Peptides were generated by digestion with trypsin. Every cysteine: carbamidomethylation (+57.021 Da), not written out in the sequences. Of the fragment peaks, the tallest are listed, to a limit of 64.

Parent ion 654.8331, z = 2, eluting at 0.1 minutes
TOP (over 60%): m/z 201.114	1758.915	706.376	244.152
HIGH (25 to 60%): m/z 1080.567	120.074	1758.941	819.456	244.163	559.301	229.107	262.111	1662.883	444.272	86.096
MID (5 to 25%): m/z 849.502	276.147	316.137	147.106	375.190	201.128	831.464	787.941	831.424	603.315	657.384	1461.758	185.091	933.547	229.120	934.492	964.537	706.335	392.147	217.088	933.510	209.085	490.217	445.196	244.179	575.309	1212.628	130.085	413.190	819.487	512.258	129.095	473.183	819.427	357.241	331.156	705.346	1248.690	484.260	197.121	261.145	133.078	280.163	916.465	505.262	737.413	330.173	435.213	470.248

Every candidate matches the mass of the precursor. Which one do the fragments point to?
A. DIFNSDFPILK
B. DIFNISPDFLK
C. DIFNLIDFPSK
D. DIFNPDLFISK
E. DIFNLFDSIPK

E; DIFNLFDSIPK.

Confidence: 0.99
Assigned peaks: 86.10 = immonium L/I, 130.09 = y1-NH3, 229.12 = b2, 244.16 = y2, 280.16 = y5²⁺, 559.30 = y5, 603.32 = b5, 706.38 = y6, 819.46 = y7, 916.47 = y8-NH3, 933.51 = y8, 1080.57 = y9